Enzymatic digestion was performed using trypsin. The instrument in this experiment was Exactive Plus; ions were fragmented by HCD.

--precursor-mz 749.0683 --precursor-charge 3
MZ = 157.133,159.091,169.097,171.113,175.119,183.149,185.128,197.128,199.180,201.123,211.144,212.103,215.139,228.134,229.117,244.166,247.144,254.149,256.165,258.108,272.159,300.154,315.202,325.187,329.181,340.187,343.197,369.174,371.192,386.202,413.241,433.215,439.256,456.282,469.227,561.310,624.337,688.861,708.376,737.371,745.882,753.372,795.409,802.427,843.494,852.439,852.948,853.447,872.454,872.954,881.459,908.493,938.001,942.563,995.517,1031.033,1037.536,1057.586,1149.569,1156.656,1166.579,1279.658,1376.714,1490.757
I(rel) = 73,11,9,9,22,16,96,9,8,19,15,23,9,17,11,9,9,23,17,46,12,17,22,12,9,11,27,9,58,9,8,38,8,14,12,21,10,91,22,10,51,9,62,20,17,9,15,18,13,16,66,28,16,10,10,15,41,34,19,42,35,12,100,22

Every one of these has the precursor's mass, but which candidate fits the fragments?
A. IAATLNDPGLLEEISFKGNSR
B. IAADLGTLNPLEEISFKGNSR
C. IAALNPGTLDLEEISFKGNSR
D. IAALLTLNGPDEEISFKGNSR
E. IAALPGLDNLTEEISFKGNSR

The peptide is IAADLGTLNPLEEISFKGNSR (B). The matched b and y ions number 14 for A, 22 for B, 13 for C, 12 for D and 12 for E.

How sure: 99%
Ion assignments: 157.133 -> a_2; 171.113 -> internal-LG; 175.119 -> y_1; 183.149 -> internal-PL-CO; 185.128 -> b_2; 197.128 -> internal-TL-H2O; 201.123 -> internal-IS; 211.144 -> internal-PL; 212.103 -> internal-NP; 215.139 -> internal-TL; 228.134 -> internal-LN; 229.117 -> internal-DL; 254.149 -> internal-LGT-H2O; 256.165 -> b_3; 258.108 -> internal-AAD; 272.159 -> internal-LGT; 300.154 -> internal-ADL; 325.187 -> internal-LNP; 329.181 -> internal-TLN; 340.187 -> internal-PLE; 343.197 -> a_4; 371.192 -> b_4; 386.202 -> internal-GTLN; 433.215 -> y_4; 469.227 -> internal-PLEE; 561.310 -> y_5; 624.337 -> b_7-H2O; 688.861 -> y_12 2+; 708.376 -> y_6; 737.371 -> y_13-NH3 2+; 745.882 -> y_13 2+; 795.409 -> y_7; 802.427 -> y_14 2+; 852.439 -> b_9-NH3; 852.948 -> y_15 2+; 853.447 -> y_15 2+ iso1; 872.454 -> y_16-H2O 2+; 872.954 -> y_16-H2O 2+ iso1; 881.459 -> y_16 2+; 908.493 -> y_8; 938.001 -> y_17 2+; 995.517 -> y_18 2+; 1031.033 -> y_19 2+; 1037.536 -> y_9; 1166.579 -> y_10; 1279.658 -> y_11; 1376.714 -> y_12; 1490.757 -> y_13